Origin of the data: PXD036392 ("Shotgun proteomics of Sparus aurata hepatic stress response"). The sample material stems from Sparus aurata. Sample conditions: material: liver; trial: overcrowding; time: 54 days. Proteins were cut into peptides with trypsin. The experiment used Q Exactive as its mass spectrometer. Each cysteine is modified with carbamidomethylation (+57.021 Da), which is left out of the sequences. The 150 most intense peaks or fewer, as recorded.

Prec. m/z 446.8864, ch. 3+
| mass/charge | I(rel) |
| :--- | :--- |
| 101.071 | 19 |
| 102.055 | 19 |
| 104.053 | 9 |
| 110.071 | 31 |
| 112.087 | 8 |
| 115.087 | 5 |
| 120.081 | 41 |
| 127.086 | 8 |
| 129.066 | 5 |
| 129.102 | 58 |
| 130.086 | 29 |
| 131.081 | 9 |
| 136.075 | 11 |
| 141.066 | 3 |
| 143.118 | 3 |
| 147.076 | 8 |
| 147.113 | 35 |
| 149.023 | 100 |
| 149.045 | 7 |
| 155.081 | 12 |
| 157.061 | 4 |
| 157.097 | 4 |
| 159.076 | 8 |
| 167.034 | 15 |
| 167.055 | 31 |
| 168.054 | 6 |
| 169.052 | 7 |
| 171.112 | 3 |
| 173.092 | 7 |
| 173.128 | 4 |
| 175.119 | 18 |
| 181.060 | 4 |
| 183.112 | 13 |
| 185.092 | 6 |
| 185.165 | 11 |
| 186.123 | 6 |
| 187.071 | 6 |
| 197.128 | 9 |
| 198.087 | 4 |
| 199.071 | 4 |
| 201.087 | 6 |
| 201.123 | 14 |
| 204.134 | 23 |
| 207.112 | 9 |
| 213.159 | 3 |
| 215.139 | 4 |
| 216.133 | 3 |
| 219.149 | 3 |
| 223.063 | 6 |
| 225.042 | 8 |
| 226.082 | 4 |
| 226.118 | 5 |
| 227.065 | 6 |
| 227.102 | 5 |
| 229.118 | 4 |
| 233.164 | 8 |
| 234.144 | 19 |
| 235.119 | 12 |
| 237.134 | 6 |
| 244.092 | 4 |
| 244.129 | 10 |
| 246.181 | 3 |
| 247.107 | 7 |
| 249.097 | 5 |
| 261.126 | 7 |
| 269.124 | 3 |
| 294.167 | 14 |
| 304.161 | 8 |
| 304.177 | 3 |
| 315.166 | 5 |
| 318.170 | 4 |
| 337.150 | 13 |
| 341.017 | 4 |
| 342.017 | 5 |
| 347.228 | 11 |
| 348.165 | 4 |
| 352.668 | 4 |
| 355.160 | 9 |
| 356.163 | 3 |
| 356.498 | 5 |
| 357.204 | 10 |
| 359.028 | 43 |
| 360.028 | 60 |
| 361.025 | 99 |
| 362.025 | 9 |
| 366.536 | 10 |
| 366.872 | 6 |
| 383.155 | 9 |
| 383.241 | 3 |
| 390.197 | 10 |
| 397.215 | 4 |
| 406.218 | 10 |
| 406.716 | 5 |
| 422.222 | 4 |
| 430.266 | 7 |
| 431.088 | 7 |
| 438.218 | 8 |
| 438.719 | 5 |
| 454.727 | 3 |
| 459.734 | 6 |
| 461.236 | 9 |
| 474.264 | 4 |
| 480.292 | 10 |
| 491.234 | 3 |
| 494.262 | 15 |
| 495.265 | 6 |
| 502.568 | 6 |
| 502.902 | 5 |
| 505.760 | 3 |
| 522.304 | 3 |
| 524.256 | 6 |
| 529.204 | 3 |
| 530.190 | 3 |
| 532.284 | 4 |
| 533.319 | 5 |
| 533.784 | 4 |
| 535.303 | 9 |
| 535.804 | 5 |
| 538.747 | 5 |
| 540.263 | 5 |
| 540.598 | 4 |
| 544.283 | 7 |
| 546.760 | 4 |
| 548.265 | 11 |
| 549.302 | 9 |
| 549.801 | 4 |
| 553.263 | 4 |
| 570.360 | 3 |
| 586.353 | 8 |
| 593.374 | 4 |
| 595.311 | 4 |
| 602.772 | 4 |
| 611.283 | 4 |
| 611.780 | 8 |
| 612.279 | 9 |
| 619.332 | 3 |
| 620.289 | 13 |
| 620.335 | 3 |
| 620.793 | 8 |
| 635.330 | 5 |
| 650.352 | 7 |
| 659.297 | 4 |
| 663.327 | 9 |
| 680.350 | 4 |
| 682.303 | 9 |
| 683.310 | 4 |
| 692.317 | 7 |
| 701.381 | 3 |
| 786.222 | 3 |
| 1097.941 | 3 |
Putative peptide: VFREMQSAGEGK (0.99)
Calculated mass: 1337.6398 Da; Bond coverage: 9 of 11
Peak assignments: 129.102 y(1)-H2O, 120.081 immonium F, 147.113 y(1), 130.086 y(1)-NH3, 204.134 y(2), 101.071 immonium Q, 102.055 immonium E, 620.289 y(11)²⁺, 548.265 y(6), 390.197 y(4), 104.053 immonium M, 461.236 y(5), 663.327 b(5), 612.279 y(11)-NH3²⁺ iso1, 611.780 y(11)-NH3²⁺, 112.087 immonium R-NH3, 620.793 y(11)²⁺ iso1, 186.123 y(2)-H2O, 635.330 a(5), 315.166 y(3)-H2O, 611.283 y(11)-H2O²⁺, 532.284 b(4), 546.760 y(10)²⁺, 659.297 y(7)-NH3, 219.149 a(2)